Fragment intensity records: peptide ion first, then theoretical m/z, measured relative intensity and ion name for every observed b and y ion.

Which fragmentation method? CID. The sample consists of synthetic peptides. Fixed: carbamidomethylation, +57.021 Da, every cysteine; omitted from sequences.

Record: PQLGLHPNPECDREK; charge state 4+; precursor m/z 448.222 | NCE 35
147.113:4 "y1"
183.099:2 "y4³⁺"
216.632:11 "y3²⁺"
226.119:19 "b2"
274.145:2 "y4²⁺"
276.155:3 "y2"
323.687:14 "b6²⁺"
339.203:5 "b3"
349.822:2 "y8³⁺"
354.161:14 "y5²⁺"
372.214:4 "b7²⁺"
382.173:69 "y9³⁺"
396.224:5 "b4"
418.682:5 "y6²⁺"
427.860:16 "y10³⁺"
429.235:34 "b8²⁺"
432.257:16 "y3"
465.554:4 "y11³⁺"
467.208:39 "y7²⁺"
477.761:5 "b9²⁺"
484.561:11 "y12³⁺"
505.577:3 "b13³⁺"
509.308:26 "b5"
522.256:100 "y13³⁺"
524.230:9 "y8²⁺"
542.283:16 "b10²⁺"
547.283:6 "y4"
548.591:27 "b14³⁺"
564.942:10 "y14³⁺"
572.756:77 "y9²⁺"
622.298:5 "b11²⁺"
641.286:6 "y10²⁺"
646.367:23 "b6"
679.812:8 "b12²⁺"
697.828:1 "y11²⁺"
707.314:8 "y5"
726.338:8 "y12²⁺"
743.420:2 "b7"
782.880:1 "y13²⁺"
933.409:6 "y7"

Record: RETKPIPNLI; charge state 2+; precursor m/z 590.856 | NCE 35
245.186:1 "y2"
286.151:3 "b2"
306.677:1 "b5²⁺"
359.229:2 "y3"
363.219:1 "b6²⁺"
387.199:3 "b3"
397.760:4 "y7²⁺"
411.745:6 "b7²⁺"
456.282:56 "y4"
468.767:7 "b8²⁺"
512.805:1 "y9²⁺"
515.294:19 "b4"
525.309:27 "b9²⁺"
569.366:6 "y5"
612.346:1 "b5"
666.419:6 "y6"
725.430:100 "b6"
794.513:1 "y7"
822.483:4 "b7"
895.561:3 "y8"
936.526:2 "b8"

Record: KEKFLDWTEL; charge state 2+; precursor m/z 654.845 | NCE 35
258.145:4 "b2"
261.145:9 "y2"
362.192:9 "y3"
386.240:8 "b3"
474.253:2 "b7²⁺"
524.777:10 "b8²⁺"
533.308:9 "b4"
548.271:28 "y4"
589.298:100 "b9²⁺"
590.798:2 "y9²⁺"
646.392:72 "b5"
663.298:2 "y5"
761.419:64 "b6"
776.383:3 "y6"
923.451:9 "y7"
947.499:40 "b7"
1048.546:47 "b8"
1051.546:12 "y8"
1177.589:5 "b9"
1180.589:18 "y9"

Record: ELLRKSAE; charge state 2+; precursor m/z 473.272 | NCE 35
148.060:19 "y1"
219.098:21 "y2"
243.134:13 "b2"
295.666:3 "y5²⁺"
306.130:8 "y3"
320.711:2 "b5²⁺"
352.208:25 "y6²⁺"
356.218:1 "b3"
364.227:9 "b6²⁺"
399.745:67 "b7²⁺"
408.751:100 "y7²⁺"
434.225:18 "y4"
512.319:12 "b4"
590.326:18 "y5"
640.414:35 "b5"
703.410:46 "y6"
727.446:16 "b6"
798.483:15 "b7"
816.494:1 "y7"

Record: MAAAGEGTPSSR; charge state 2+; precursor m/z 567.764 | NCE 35
175.119:4 "y1"
203.085:11 "b2"
262.151:1 "y2"
274.122:36 "b3"
345.159:25 "b4"
349.183:3 "y3"
395.688:1 "y8²⁺"
402.181:9 "b5"
431.207:1 "y9²⁺"
446.236:97 "y4"
466.725:30 "y10²⁺"
502.244:9 "y11²⁺"
531.223:39 "b6"
547.283:21 "y5"
588.245:8 "b7"
604.305:83 "y6"
689.292:36 "b8"
733.348:28 "y7"
790.369:100 "y8"
861.406:37 "y9"
932.443:29 "y10"
960.409:1 "b11"
1003.480:5 "y11"